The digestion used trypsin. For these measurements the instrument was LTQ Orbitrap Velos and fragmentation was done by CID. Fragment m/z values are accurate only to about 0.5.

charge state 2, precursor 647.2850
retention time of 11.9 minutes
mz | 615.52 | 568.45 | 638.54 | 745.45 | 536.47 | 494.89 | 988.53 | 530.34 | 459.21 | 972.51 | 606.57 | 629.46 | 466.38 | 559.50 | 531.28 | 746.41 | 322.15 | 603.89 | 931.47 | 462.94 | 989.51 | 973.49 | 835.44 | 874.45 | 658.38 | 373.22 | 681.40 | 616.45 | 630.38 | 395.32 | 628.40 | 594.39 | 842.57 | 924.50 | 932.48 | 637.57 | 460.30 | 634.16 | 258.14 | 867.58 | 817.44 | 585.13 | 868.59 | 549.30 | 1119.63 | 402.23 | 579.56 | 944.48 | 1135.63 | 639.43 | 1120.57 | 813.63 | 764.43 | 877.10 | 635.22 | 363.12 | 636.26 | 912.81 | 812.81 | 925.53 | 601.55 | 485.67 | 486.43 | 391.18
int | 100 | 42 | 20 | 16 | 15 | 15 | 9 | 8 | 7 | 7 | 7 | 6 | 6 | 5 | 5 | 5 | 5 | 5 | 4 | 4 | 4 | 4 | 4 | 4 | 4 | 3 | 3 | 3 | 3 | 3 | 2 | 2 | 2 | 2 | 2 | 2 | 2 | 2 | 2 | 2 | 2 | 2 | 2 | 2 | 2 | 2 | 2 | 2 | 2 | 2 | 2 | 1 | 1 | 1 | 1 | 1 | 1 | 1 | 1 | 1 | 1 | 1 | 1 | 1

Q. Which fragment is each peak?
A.
mz,ion
322.15,y(2)
373.22,y(6)^2
459.21,y(3)
460.30,y(3)+i
466.38,y(8)^2
494.89,y(9)^2
530.34,y(4)
549.30,b(6)
568.45,y(10)^2
603.89,y(11)^2
638.54,precursor-18^2
658.38,y(5)
745.45,y(6)
764.43,b(8)
835.44,b(9)
874.45,y(7)
931.47,y(8)
932.48,y(8)+i
972.51,b(10)
973.49,b(10)+i
988.53,y(9)
989.51,y(9)+i

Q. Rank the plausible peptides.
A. SAFGGESQAHM(ox)R
Estimated confidence: secure

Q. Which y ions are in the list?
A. y2, y3, y4, y5, y6, y7, y8, y9, y10 and y11.

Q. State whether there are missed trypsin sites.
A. No.

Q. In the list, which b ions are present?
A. b6, b8, b9 and b10.